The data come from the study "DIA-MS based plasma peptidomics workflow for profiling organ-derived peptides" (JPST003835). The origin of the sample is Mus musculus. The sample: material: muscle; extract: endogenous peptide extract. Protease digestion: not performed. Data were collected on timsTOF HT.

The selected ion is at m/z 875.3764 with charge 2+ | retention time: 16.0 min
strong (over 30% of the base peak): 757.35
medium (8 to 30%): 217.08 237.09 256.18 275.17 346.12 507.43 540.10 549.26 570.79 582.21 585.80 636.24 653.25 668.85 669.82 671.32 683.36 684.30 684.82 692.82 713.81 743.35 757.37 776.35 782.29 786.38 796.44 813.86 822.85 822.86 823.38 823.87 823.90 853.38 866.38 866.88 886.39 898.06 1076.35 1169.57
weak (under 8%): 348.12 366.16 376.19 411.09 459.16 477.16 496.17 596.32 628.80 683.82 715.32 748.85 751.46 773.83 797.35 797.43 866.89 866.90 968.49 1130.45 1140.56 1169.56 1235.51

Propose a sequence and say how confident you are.
VRPQDSIGDEASEEMS - 0.90

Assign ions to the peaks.
  237.09 y2 +MS
  582.21 y5 +SEE
  653.25 y6 +A
  782.29 y7 +E
  256.18 b2 +VR
  596.32 b5 +PQD
  796.44 b7 +SI
  968.49 b9 +GD
  549.26 b10^2+ +E
  692.82 b13^2+ +ASE
  757.35 b14^2+ +E
  822.86 b15^2+ +M
  348.12 y3-18
  477.16 y4-18
  683.82 b13-18^2+
  684.30 b13-17^2+
  813.86 b15-18^2+
  866.38 parent-18^2+
  866.88 parent-17^2+
  217.08 int(SE)
  346.12 int(SEE)

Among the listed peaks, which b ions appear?
b2, b5, b7, b9, b10, b13, b14 and b15.

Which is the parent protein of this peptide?
Seminal vesicle secretory protein 4 (Svs4, P18419), residues 57 to 72.

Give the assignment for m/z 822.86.
m/z 822.86 is identified as b15^2+, representing the first 15 residues (VRPQDSIGDEASEEM), charge 2+.

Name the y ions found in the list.
y2, y5, y6 and y7.